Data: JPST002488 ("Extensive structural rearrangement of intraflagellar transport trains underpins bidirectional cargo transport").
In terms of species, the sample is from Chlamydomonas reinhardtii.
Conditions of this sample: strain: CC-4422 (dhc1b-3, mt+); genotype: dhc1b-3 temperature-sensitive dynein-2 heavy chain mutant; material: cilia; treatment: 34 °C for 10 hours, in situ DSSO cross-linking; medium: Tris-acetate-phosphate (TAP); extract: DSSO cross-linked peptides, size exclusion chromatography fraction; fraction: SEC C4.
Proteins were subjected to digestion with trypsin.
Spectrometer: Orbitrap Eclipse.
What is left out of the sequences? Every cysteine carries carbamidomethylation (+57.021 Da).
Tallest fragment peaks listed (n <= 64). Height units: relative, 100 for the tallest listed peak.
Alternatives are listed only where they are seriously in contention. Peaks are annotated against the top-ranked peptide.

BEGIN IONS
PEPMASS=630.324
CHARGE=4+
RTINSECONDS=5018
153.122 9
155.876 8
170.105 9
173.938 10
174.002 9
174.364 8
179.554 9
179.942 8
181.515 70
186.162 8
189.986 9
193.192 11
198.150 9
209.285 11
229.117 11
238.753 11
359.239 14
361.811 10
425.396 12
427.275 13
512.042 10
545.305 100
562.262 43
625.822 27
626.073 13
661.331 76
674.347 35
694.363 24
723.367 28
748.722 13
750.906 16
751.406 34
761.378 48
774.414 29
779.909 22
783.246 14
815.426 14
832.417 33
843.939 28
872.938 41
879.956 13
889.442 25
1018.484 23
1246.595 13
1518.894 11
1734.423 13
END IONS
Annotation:
| m/z | ion |
|---|---|
| 359.24 | y3 +LAR |
| 545.31 | y5 +GE |
| 674.35 | y6 +E |
| 761.38 | y7 +S |
| 832.42 | y8 +A |
| 694.36 | y13++ |
| 750.91 | y14++ +L |
| 815.43 | y15++ +E |
| 872.94 | y16++ +D |
| 562.26 | b4 |
| 661.33 | b5 +V |
| 774.41 | b6 +L |
| 889.44 | b7 +D |
| 1018.48 | b8 +E |
| 1246.60 | b10 +LD |
| 723.37 | b12++ +KA |
| 779.91 | b13++ +L |
| 843.94 | b14++ +Q |
| 625.82 | precursor-H2O++++ |
| 626.07 | precursor-NH3++++ |
| 229.12 | internal-EV |
Interpretation: RFEEVLDELDKALQASEGELAR
Chance of being right: 99%
Alternatives: none close
Mods: none
Elemental formula: C108H176N30O39
Monoisotopic mass: 2517.2711 Da
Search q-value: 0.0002
Source protein: Intraflagellar transport protein 74 (IFT74, Q6RCE1)
Protein positions: 288-309
Organism: Chlamydomonas reinhardtii
Observed mass: 2517.267 Da
Residues the ladder does not order: R1-E4, K11-A12, G18-E19, L20-R22